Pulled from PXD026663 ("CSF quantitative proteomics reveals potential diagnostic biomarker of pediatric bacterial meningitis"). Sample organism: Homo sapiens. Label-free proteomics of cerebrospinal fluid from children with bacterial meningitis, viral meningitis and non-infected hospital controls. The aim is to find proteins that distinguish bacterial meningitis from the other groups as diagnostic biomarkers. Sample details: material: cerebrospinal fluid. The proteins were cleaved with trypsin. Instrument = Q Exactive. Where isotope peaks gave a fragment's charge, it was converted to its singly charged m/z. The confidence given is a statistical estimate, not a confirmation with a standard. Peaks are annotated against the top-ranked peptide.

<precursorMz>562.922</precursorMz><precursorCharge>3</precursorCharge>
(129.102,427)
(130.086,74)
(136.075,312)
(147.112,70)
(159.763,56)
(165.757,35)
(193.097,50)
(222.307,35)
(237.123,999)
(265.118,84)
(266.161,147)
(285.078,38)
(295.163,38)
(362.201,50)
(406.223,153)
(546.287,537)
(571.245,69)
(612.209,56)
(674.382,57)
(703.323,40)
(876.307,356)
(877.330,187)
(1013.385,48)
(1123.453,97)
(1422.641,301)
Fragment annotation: 129.102 y1-H2O | 130.086 y1-NH3 | 136.075 imm Y | 147.112 y1 | 237.123 a2 | 265.118 b2 | 266.161 int HK | 362.201 y3 | 406.223 y7^2 | 546.287 y5 | 571.245 b9^2 | 674.382 y6 | 876.307 b7 | 1013.385 b8 | 1123.453 b9-H2O | 1422.641 y12
Best hit: TYTC[+57.0215]NVDHKPSNTK with a sodium ion in place of a proton (+21.982 Da) (unlocalised), about even
Neutral mass: 1685.744 Da